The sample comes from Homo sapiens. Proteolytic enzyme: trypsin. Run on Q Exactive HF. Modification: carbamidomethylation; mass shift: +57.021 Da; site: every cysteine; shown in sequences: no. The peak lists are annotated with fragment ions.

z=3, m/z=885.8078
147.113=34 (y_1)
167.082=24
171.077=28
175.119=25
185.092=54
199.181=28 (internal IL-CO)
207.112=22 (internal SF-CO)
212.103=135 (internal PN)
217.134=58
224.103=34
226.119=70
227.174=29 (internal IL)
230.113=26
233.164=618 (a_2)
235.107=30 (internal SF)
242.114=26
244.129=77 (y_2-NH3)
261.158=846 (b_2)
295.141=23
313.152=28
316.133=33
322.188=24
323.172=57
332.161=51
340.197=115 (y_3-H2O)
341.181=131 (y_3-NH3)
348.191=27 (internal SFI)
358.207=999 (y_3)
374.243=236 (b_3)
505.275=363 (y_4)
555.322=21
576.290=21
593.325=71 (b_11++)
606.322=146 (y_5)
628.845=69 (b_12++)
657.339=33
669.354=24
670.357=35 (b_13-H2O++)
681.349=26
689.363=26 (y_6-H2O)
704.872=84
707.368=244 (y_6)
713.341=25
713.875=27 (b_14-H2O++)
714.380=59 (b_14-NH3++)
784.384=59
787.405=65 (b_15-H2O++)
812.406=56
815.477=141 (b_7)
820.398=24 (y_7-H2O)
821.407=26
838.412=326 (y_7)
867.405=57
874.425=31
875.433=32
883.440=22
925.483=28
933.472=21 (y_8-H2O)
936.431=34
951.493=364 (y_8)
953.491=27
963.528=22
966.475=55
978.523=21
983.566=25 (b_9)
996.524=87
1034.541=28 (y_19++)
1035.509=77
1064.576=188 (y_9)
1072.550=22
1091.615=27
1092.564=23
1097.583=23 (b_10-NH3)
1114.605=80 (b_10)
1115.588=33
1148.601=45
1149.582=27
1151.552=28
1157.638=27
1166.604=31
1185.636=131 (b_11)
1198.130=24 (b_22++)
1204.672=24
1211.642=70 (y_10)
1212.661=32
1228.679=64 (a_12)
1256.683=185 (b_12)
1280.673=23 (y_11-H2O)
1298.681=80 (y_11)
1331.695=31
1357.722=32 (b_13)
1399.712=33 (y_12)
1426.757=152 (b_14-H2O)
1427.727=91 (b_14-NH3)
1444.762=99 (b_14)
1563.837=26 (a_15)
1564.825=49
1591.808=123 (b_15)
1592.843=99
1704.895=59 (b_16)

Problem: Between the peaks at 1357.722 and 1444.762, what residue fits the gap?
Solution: It works out to 87.040, which fits serine (S) (residue mass 87.032).

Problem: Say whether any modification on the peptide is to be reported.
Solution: None to report.

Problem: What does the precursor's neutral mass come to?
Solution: The expression (m/z − 1.00728) × 3 evaluates to 2654.402 Da.

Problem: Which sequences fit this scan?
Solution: {"LFIVDARPAMAATSFILMTTFPNK": "very high, 99%"}

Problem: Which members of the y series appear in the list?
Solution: y1, y3, y4, y5, y6, y7, y8, y9, y10, y11, y12 and y19.

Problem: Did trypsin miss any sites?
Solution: The peptide contains none.